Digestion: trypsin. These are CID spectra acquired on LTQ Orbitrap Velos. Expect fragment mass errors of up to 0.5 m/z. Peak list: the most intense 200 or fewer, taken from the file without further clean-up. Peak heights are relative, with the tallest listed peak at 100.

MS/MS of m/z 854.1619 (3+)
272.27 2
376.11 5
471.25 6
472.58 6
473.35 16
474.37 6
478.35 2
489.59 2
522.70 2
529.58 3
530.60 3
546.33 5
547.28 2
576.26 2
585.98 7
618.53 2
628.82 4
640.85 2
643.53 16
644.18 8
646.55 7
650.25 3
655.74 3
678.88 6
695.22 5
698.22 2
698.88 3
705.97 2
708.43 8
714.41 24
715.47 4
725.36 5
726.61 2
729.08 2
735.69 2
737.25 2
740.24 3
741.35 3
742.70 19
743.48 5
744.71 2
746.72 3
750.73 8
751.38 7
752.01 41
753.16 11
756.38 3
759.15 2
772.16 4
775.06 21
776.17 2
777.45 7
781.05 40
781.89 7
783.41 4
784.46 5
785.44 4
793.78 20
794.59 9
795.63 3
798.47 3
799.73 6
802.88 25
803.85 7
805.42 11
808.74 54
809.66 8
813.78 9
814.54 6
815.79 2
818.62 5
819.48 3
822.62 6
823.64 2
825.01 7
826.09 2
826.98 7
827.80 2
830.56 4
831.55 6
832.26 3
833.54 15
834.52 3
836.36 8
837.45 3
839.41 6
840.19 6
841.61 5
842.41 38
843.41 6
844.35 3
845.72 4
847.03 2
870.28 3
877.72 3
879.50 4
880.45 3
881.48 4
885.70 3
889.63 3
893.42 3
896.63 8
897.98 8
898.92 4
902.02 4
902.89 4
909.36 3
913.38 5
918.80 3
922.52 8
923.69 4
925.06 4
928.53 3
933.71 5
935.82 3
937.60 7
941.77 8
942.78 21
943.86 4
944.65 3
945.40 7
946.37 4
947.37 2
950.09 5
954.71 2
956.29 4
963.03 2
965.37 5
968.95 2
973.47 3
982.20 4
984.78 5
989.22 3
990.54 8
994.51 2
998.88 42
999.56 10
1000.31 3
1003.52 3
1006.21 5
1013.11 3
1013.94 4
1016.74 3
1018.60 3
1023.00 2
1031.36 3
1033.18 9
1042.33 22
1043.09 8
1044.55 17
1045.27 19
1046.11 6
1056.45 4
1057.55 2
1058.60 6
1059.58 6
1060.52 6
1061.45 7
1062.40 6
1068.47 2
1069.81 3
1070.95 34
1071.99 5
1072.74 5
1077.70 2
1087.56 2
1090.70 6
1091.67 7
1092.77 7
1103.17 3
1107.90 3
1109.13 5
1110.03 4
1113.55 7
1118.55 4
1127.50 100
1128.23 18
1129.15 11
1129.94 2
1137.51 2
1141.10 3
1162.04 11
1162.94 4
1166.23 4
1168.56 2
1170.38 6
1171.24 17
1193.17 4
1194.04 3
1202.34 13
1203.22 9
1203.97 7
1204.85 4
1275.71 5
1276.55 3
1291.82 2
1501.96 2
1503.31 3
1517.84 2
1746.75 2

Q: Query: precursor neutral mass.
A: Computed: 2559.464 Da. Method: (m/z − 1.00728) × 3.

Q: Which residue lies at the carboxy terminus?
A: T (threonine).

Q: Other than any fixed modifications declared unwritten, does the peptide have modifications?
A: Yes. Modification list: a TMT 6/10/11-plex tag on the N-terminus and a TMT 6/10/11-plex tag on K2.

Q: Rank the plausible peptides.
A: [+229.1629]-VK[+229.1629]EEIIDAIRQELSGISTT [firm]

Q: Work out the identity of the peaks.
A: 478.35 (y5) | 1091.67 (y10) | 1275.71 (y12) | 808.74 (y15 2+) | 643.53 (b7 2+) | 813.78 (b10 2+) | 998.88 (b13 2+) | 1042.33 (b14 2+) | 1070.95 (b15 2+) | 714.41 (b15 3+) | 1127.50 (b16 2+) | 752.01 (b16 3+) | 781.05 (b17 3+) | 1033.18 (b14-H2O 2+) | 1162.04 (b17-H2O 2+ or b17-NH3 2+) | 1276.55 (y12 iso1)